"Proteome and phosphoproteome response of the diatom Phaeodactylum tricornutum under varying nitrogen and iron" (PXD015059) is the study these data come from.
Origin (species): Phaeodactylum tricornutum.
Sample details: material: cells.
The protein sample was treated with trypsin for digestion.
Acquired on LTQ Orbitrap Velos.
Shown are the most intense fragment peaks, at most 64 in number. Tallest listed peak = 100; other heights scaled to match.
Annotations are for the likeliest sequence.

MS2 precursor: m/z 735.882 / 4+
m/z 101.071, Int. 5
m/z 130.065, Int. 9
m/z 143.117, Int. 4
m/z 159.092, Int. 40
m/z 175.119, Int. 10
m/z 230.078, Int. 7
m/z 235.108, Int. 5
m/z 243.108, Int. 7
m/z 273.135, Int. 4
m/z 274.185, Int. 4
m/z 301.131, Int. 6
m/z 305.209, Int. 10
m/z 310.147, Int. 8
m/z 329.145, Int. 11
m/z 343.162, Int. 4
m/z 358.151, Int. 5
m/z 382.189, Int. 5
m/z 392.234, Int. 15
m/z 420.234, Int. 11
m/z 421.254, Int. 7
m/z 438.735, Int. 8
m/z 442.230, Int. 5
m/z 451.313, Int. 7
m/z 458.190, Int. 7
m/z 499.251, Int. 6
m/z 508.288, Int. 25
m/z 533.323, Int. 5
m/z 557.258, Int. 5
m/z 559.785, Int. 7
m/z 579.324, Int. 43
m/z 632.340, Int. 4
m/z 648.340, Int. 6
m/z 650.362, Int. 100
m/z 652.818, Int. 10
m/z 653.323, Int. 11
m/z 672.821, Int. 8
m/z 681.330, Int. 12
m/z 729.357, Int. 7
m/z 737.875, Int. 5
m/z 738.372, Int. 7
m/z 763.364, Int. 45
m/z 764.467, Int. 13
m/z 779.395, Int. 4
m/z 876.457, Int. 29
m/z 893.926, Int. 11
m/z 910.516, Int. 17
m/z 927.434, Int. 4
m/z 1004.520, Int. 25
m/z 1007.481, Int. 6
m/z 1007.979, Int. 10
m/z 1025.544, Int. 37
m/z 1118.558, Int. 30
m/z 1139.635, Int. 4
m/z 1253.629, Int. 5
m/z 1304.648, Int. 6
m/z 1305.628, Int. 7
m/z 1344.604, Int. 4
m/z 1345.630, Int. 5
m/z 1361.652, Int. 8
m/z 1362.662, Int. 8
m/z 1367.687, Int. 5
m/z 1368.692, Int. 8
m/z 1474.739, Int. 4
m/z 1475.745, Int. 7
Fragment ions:
| m/z | ion |
|---|---|
| 101.07 | imm(Q) |
| 159.09 | imm(W) |
| 175.12 | y1 |
| 230.08 | int(ND) |
| 235.11 | int(SF) |
| 243.11 | int(QN) |
| 274.19 | y2 |
| 305.21 | cleaved tag |
| 329.15 | int(VND) |
| 343.16 | int(NDI) |
| 358.15 | int(NWG) |
| 420.23 | b1 |
| 421.25 | y3 |
| 442.23 | int(IVND) |
| 508.29 | y4 |
| 533.32 | b2 |
| 579.32 | y5 |
| 632.34 | y6-H2O |
| 648.34 | b3 |
| 650.36 | y6 |
| 763.36 | b4 |
| 876.46 | b5 |
| 910.52 | y8 |
| 1004.52 | b6 |
| 1025.54 | y9 |
| 1118.56 | b7 |
| 1253.63 | y11 |
| 1304.65 | b8 |
| 1361.65 | b9 |
| 1362.66 | b9 13C |
| 1367.69 | y12 |
| 1368.69 | y12 13C |
| 1474.74 | b10 |
| 1475.75 | b10 13C |
Sequences that fit:
  [iTRAQ8plex]-DIDDIQNWGIVNDIDFIAASFVR (prob. 99%)
Formula: C126[13C]7H202N33[15N]O41
Calculated mass: 2939.4972 Da
Cleavages seen: 20 of 22
Species: Phaeodactylum tricornutum
Measured neutral mass: 2939.499 Da